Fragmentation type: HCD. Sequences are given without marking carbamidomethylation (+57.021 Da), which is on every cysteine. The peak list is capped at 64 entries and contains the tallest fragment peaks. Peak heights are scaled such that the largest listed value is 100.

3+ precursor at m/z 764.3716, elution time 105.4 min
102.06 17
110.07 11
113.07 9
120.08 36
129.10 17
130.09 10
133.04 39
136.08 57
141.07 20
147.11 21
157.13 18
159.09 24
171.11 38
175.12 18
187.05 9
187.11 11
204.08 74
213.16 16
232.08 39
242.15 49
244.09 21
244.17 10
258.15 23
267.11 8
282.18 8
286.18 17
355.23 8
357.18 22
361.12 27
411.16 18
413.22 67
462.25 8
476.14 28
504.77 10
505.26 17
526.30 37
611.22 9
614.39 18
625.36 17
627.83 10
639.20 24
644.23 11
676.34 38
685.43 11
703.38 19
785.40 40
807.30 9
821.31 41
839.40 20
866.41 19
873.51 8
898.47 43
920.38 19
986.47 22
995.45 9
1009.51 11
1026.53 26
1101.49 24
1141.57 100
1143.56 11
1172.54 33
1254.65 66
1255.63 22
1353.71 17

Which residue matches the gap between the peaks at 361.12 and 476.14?
They sit 115.02 apart, and that matches aspartate (D) (residue mass 115.03).

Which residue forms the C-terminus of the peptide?
K = lysine.

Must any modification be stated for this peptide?
Yes. Modification list: deamidation on N11.

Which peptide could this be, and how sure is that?
CAEDYLSVVLN(+0.98)QLCVLHEK, probability 0.95; CAEDYLSVVLNQ(+0.98)LCVLHEK, probability 0.05
The site of the modification is ambiguous.

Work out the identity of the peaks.
1141.57: y(9), 204.08: a(2), 413.22: y(3), 1254.65: y(10), 136.08: imm(Y), 242.15: internal QL, 898.47: y(7), 821.31: b(7)-H2O, 785.40: y(6), 133.04: a(1), 232.08: b(2), 526.30: y(4), 476.14: b(4), 361.12: b(3), 1026.53: y(8), 639.20: b(5), 258.15: y(2)-H2O, 357.18: internal LN(+0.98)Q, 147.11: y(1), 244.09: internal N(+0.98)Q, 920.38: b(8)-H2O, 102.06: imm(E), 1353.71: y(11), 505.26: y(8)-NH3²⁺, 286.18: internal SVV, 129.10: y(1)-H2O, 625.36: y(5), 213.16: internal VL, 110.07: imm(H), 1009.51: y(8)-NH3, 187.11: internal SV, 627.83: y(10)²⁺, 130.09: y(1)-NH3, 504.77: y(8)-H2O²⁺, 267.11: internal HE

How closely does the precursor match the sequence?
The calculated m/z is 764.3731, so the error is -1.9 ppm.

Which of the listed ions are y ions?
y1, y3, y4, y5, y6, y7, y8, y9, y10 and y11.

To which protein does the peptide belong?
Albumin (ALB, P02768), residues 472 to 490.

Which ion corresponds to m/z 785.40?
At m/z 785.40: y(6), corresponding to the last 6 residues (CVLHEK), charge 1+.